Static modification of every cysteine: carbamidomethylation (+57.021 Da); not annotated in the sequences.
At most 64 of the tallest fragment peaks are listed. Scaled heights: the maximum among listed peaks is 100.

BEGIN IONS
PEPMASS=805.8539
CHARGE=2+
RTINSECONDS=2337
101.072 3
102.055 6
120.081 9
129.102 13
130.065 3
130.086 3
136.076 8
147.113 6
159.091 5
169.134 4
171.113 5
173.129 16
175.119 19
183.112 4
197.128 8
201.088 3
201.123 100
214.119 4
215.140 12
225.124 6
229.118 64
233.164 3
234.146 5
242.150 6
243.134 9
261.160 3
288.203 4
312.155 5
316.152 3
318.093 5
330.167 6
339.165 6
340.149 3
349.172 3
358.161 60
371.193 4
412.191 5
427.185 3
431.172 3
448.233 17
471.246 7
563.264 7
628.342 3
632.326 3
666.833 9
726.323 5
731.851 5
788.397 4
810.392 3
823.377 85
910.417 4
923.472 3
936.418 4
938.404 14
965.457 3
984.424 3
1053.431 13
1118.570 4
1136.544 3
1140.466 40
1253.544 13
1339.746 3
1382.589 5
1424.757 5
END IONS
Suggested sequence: DIELSDDPYDCIR
Match confidence: almost certain, 99%
Molecular formula: C67H103N17O27S
Calculated mass: 1609.6930 Da
Bonds covered: 11 of 12
Protein match: Exosome complex component RRP42 (EXOSC7, Q15024)
Protein positions: 179-191
Precursor neutral mass: 1609.693 Da
Residues the ladder does not order: D1-I2
What each peak is: 175.12 is y1 +R; 288.20 is y2 +I; 448.23 is y3 +C; 563.26 is y4 +D; 726.32 is y5 +Y; 823.38 is y6 +P; 412.19 is y6(2+); 938.40 is y7 +D; 1053.43 is y8 +D; 1140.47 is y9 +S; 1253.54 is y10 +L; 1382.59 is y11 +E; 229.12 is b2 +DI; 358.16 is b3 +E; 471.25 is b4 +L; 340.15 is b3-18; 201.12 is a2; 330.17 is a3; 215.14 is int IE-28; 225.12 is int IE-18; 243.13 is int IE; 316.15 is int LSD; 318.09 is int SDD; 102.06 is immonium E; 136.08 is immonium Y

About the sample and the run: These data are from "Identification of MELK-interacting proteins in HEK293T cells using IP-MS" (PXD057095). Source organism: Homo sapiens. Proteins were digested with trypsin. Fragment spectra were generated by HCD and measured on Q Exactive HF.